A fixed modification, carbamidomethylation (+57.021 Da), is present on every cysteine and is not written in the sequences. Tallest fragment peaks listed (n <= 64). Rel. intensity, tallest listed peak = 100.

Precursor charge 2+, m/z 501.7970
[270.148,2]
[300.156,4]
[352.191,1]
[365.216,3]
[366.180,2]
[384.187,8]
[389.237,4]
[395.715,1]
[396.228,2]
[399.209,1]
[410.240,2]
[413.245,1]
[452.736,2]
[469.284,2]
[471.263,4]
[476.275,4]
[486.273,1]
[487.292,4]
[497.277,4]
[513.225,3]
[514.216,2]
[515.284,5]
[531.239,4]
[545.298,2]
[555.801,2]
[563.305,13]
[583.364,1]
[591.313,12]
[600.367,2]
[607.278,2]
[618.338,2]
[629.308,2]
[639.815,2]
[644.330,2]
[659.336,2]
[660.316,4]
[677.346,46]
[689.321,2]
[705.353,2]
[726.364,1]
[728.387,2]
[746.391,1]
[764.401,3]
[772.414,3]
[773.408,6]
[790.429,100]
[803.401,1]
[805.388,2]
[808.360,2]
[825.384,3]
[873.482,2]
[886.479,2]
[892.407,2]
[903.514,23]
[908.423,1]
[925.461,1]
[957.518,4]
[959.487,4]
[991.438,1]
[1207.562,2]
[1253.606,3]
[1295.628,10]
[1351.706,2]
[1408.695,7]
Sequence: VLLNSSIEK
Match confidence: firm
Alternative assignments: none in contention
Precursor mass error: +3.7 ppm | Taxon: Flavobacterium johnsoniae | Order not fixed by the main ion series: I7-K9
Marked peaks:
| m/z | ion |
|---|---|
| 389.237 | y3 |
| 395.715 | y7^2+ |
| 476.275 | y4 |
| 545.298 | y5-H2O |
| 563.305 | y5 |
| 659.336 | y6-H2O |
| 660.316 | y6-NH3 |
| 677.346 | y6 |
| 772.414 | y7-H2O |
| 773.408 | y7-NH3 |
| 790.429 | y7 |
| 886.479 | y8-NH3 |
| 903.514 | y8 |

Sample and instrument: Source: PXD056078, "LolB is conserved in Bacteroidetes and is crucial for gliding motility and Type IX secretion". The sample was obtained from Flavobacterium johnsoniae. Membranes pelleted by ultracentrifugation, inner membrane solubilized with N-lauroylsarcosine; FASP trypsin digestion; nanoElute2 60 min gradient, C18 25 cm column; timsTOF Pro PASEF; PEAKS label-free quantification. The protein sample was treated with trypsin for digestion. Note that the instrument was timsTOF Pro.